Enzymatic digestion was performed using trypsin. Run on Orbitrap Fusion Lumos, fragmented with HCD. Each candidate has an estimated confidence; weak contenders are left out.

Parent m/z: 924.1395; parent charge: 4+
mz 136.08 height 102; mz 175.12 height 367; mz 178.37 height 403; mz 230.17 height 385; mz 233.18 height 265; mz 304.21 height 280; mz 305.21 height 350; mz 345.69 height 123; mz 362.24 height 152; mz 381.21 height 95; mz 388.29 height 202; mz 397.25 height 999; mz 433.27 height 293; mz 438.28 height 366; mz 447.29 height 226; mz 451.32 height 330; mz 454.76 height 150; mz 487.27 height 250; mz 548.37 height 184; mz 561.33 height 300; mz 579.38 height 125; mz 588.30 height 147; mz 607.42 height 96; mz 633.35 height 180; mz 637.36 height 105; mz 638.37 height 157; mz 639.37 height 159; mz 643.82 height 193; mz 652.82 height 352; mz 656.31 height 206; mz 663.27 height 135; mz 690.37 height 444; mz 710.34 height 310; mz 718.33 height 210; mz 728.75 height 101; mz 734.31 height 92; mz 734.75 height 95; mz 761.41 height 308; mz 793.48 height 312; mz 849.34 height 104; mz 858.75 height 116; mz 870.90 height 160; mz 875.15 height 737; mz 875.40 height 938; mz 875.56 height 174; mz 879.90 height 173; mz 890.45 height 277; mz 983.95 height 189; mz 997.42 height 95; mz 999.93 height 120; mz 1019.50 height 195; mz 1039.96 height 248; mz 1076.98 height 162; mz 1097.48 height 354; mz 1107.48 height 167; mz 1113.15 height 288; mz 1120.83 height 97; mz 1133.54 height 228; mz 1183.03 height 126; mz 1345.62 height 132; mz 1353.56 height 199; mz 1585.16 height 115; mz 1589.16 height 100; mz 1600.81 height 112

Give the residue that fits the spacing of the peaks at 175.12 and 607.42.
The spacing of 432.30 matches lysine (K) with a TMTpro tag, whose residue mass is 432.30.

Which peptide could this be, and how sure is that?
(tmtpro)-GAQEAEENPDADREFDDES(ph)S(ph)EDGEK(tmtpro)R (0.99)

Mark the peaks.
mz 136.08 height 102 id none; mz 175.12 height 367 id y(1); mz 178.37 height 403 id none; mz 230.17 height 385 id none; mz 233.18 height 265 id none; mz 304.21 height 280 id y(2)^2; mz 305.21 height 350 id tag ion; mz 345.69 height 123 id none; mz 362.24 height 152 id b(1); mz 381.21 height 95 id none; mz 388.29 height 202 id none; mz 397.25 height 999 id y(4)^2; mz 433.27 height 293 id b(2); mz 438.28 height 366 id none; mz 447.29 height 226 id none; mz 451.32 height 330 id none; mz 454.76 height 150 id y(5)^2; mz 487.27 height 250 id none; mz 548.37 height 184 id none; mz 561.33 height 300 id b(3); mz 579.38 height 125 id none; mz 588.30 height 147 id none; mz 607.42 height 96 id y(2); mz 633.35 height 180 id none; mz 637.36 height 105 id none; mz 638.37 height 157 id none; mz 639.37 height 159 id none; mz 643.82 height 193 id none; mz 652.82 height 352 id none; mz 656.31 height 206 id none; mz 663.27 height 135 id none; mz 690.37 height 444 id b(4); mz 710.34 height 310 id none; mz 718.33 height 210 id none; mz 728.75 height 101 id none; mz 734.31 height 92 id none; mz 734.75 height 95 id none; mz 761.41 height 308 id b(5); mz 793.48 height 312 id y(4); mz 849.34 height 104 id none; mz 858.75 height 116 id none; mz 870.90 height 160 id none; mz 875.15 height 737 id none; mz 875.40 height 938 id none; mz 875.56 height 174 id none; mz 879.90 height 173 id none; mz 890.45 height 277 id b(6); mz 983.95 height 189 id none; mz 997.42 height 95 id none; mz 999.93 height 120 id none; mz 1019.50 height 195 id b(7); mz 1039.96 height 248 id b(16)^2; mz 1076.98 height 162 id none; mz 1097.48 height 354 id b(17)^2; mz 1107.48 height 167 id none; mz 1113.15 height 288 id none; mz 1120.83 height 97 id none; mz 1133.54 height 228 id b(8); mz 1183.03 height 126 id none; mz 1345.62 height 132 id b(10); mz 1353.56 height 199 id none; mz 1585.16 height 115 id none; mz 1589.16 height 100 id none; mz 1600.81 height 112 id none

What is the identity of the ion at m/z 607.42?
The peak at m/z 607.42 belongs to y(2), i.e. the last 2 residues (KR), charge 1+.

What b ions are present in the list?
b1, b2, b3, b4, b5, b6, b7, b8, b10, b16 and b17.

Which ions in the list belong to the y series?
y1, y2, y4 and y5.